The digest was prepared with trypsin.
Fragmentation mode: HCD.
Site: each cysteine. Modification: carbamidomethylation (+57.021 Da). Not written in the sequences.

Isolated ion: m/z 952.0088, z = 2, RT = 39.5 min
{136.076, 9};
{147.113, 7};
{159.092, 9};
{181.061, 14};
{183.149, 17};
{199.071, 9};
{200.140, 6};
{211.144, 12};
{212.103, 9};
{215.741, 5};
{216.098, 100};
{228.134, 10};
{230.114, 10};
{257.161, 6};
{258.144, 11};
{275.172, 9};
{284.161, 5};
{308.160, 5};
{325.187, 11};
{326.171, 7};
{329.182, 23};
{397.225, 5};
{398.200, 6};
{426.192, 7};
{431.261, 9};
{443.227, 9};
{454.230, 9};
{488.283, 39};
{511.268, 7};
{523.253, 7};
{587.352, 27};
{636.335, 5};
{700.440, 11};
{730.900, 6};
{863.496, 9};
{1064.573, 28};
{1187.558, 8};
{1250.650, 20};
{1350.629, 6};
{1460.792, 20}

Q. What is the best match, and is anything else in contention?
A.
- SQLNPLWNSYIVGGVQK	99%

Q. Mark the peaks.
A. {"216.098": "b2", "488.283": "y5", "1064.573": "y10", "587.352": "y6", "329.182": "b3", "1460.792": "y13", "1250.650": "y11", "183.149": "PL-CO internal", "211.144": "PL internal", "258.144": "y2-NH3", "700.440": "y7", "325.187": "LNP internal", "228.134": "LN internal", "136.076": "Y immonium", "431.261": "y4", "443.227": "b4", "159.092": "W immonium", "863.496": "y8", "275.172": "y2", "199.071": "b2-NH3", "212.103": "NP internal", "511.268": "NPLW internal", "523.253": "b5-NH3", "147.113": "y1", "200.140": "LN-CO internal", "257.161": "y2-H2O", "730.900": "y13 2+", "397.225": "PLW internal", "636.335": "b6-NH3"}

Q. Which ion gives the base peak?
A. m/z 216.098 corresponds to b2, i.e. the first 2 residues (SQ), charge 1+.